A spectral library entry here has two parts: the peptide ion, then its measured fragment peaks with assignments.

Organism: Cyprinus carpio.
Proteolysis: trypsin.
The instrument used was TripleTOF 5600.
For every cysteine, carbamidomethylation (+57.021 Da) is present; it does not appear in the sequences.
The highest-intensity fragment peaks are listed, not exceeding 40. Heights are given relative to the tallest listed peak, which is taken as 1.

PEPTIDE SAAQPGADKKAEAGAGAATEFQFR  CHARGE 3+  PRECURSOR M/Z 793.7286
129.104=0.095
155.086=0.067
159.077=0.259 b2
194.085=0.063
200.101=0.063
212.097=0.063
221.338=0.067
226.118=0.095 int QP
230.108=0.264
247.137=0.229
341.151=0.130 b4-NH3
469.242=0.095 b10-NH3 2+
495.280=0.086
571.326=0.067
597.313=0.325 y4
650.386=0.095
657.876=0.127
658.356=0.158
668.359=0.158
726.371=0.162 y5
741.031=0.095
753.897=0.289
810.377=0.127 y6-NH3
827.405=0.478 y6
868.449=0.162
898.445=0.386 y7
969.480=0.264 y8
996.515=0.490
1000.559=0.099
1011.506=1.000 y20 2+
1026.486=0.391 y9
1027.504=0.130
1063.544=0.095
1097.542=0.095 y10
1124.557=0.158
1154.568=0.520 b12
1225.595=0.387 b13
1354.638=0.194 y13
1425.655=0.235 y14
1425.724=0.226
Confidence: 99%

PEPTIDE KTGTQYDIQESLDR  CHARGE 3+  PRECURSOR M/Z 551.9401
120.080=0.161
129.104=0.274
130.091=0.161
136.075=0.274 immonium Y
137.076=0.107
169.097=0.161
201.128=0.107
231.097=0.167
233.164=0.161
240.137=0.107
248.158=0.107
290.149=0.113 y2
400.230=0.161
403.223=0.220 y3
469.243=0.161
490.261=0.274 y4
504.264=0.161
516.276=0.488 b5
517.272=0.161
534.303=0.167
601.295=0.278 y5-H2O
617.368=0.321
619.314=1.000 y5
620.307=0.268
679.342=0.227 b6
712.332=0.161
730.350=0.354 y6-NH3
730.450=0.324
747.371=0.384 y6
748.363=0.277
777.376=0.220
778.359=0.268
794.372=0.973 b7
826.370=0.161
891.441=0.167
907.466=0.214 b8
926.450=0.161
939.511=0.107
957.464=0.107 y8-H2O
973.517=0.107
Confidence: 99%